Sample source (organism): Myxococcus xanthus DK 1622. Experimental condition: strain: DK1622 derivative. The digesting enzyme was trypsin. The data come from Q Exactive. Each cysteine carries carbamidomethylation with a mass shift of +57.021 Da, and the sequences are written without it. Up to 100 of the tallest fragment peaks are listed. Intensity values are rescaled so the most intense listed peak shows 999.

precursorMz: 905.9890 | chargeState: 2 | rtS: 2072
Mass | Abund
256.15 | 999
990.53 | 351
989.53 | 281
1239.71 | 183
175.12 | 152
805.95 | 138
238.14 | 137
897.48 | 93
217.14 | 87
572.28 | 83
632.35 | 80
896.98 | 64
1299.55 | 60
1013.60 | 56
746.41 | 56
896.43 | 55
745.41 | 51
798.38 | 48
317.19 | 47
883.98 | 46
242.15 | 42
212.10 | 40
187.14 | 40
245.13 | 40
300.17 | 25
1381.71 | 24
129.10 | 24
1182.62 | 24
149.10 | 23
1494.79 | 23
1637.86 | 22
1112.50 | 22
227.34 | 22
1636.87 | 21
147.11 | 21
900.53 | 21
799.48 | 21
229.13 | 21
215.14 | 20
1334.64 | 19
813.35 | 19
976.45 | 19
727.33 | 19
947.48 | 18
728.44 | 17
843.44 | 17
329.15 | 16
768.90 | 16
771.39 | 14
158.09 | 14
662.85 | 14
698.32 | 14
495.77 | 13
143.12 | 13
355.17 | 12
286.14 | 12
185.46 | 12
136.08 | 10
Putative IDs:
  AEQSRPELTAVAAGIAAR (99%)
Modified residues: none; Formula: C76H131N25O26; Bonds covered: 12 of 17; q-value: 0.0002; Protein: Transporter (MXAN_3744, Q1D5Z7); Location: 392-409; Order taken from the database: A1-E2, S4-R5, P6-E7
Fragment annotation:
158.09: y1-NH3
175.12: y1
229.13: y2-NH3
242.15: int. AVA
300.17: y3-NH3
317.19: y3
329.15: b3
572.28: b5
662.85: b13^2
728.44: y8
798.38: b7
799.48: y9
805.95: y16^2
896.98: parent-H2O^2
897.48: parent-NH3^2
900.53: y10
1013.60: y11
1182.62: b11
1239.71: y13
1381.71: b14
1494.79: b15
1636.87: b17